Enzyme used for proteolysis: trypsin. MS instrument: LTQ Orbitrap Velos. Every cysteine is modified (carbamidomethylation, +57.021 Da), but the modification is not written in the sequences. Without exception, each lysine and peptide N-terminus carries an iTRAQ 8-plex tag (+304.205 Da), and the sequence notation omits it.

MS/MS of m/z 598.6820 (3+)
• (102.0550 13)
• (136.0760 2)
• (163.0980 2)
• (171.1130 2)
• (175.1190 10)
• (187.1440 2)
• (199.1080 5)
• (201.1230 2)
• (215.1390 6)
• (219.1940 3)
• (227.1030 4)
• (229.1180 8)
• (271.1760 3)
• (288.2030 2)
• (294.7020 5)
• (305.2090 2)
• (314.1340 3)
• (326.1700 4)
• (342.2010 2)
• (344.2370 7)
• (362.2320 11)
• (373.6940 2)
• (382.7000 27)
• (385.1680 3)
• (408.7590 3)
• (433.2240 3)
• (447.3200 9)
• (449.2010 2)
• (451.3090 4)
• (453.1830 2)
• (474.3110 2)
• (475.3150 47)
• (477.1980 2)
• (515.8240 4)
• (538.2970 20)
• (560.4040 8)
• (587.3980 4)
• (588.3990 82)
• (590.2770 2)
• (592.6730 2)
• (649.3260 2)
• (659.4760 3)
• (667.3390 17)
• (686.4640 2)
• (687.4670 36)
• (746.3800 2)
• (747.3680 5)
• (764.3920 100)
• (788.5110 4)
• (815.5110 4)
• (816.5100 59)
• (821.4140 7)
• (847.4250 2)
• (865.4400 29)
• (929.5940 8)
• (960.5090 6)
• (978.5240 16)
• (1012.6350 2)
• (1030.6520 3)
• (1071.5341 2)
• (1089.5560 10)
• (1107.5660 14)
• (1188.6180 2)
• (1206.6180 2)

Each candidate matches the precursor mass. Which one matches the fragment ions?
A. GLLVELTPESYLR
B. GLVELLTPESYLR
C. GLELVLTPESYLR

Chosen: A (GLLVELTPESYLR). Totals of matched b and y ions: 17 for A, 14 for B and 14 for C.

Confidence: confident, 99%
Peak assignments: imm. E at 102.0550; imm. Y at 136.0760; int. TP-CO at 171.1130; y1 at 175.1190; int. LT-CO at 187.1440; int. TP at 199.1080; int. VE-CO at 201.1230; int. LT at 215.1390; int. PE at 227.1030; int. VE at 229.1180; y2-NH3 at 271.1760; y2 at 288.2030; int. PES at 314.1340; int. LVE at 342.2010; b1 at 362.2320; y6-H2O++ at 373.6940; y6++ at 382.7000; y7++ at 433.2240; a2 at 447.3200; b2 at 475.3150; int. PESY at 477.1980; y4 at 538.2970; a3 at 560.4040; b3 at 588.3990; int. PESYL at 590.2770; p-H2O+++ at 592.6730; y5-H2O at 649.3260; a4 at 659.4760; y5 at 667.3390; b4 at 687.4670; y6-H2O at 746.3800; y6-NH3 at 747.3680; y6 at 764.3920; a5 at 788.5110; b5 at 816.5100; y7-H2O at 847.4250; y7 at 865.4400; b6 at 929.5940; y8-H2O at 960.5090; y8 at 978.5240; b7-H2O at 1012.6350; b7 at 1030.6520; y9-H2O at 1089.5560; y9 at 1107.5660; y10-H2O at 1188.6180